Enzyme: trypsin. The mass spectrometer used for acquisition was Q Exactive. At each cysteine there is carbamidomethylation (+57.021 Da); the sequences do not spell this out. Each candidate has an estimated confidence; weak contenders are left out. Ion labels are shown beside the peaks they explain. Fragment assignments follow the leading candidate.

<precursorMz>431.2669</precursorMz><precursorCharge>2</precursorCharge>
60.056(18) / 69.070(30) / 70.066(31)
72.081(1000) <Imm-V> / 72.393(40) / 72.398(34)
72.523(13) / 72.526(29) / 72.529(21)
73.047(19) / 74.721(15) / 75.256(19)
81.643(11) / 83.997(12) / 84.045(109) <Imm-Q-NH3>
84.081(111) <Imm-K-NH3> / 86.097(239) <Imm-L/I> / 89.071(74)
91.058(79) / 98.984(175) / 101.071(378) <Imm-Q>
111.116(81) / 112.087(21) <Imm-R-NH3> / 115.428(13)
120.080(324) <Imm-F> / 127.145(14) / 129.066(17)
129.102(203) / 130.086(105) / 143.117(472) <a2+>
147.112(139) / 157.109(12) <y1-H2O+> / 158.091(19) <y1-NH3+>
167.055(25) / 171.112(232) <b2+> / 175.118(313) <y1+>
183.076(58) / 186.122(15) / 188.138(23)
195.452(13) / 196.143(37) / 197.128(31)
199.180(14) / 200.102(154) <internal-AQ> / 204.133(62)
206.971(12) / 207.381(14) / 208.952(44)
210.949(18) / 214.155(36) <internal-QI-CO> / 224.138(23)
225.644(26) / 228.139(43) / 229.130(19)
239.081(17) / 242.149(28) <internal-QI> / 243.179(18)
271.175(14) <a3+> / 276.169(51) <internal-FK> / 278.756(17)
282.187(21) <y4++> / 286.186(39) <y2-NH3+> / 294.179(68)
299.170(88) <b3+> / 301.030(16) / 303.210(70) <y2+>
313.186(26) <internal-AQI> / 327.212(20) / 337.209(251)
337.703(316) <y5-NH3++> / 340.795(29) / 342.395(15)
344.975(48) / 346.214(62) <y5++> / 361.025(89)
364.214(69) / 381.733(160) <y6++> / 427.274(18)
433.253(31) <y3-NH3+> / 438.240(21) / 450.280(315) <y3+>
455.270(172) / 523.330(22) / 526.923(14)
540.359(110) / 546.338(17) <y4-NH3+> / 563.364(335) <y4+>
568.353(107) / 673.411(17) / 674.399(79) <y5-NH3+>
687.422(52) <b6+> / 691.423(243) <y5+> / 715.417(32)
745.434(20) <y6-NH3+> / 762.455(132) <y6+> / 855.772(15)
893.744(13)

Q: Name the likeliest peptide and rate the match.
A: VAQIFKR
Match confidence: almost certain
Lower-ranked matches: none

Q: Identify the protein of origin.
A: 2-oxoglutarate:ferredoxin oxidoreductase delta subunit (forD, A0A0K2G932), residues 189 to 195.

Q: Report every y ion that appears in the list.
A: y1, y2, y3, y4, y5 and y6.

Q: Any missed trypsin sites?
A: Yes, 1: after K6.

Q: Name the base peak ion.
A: m/z 72.081 = Imm-V; the immonium ion of valine.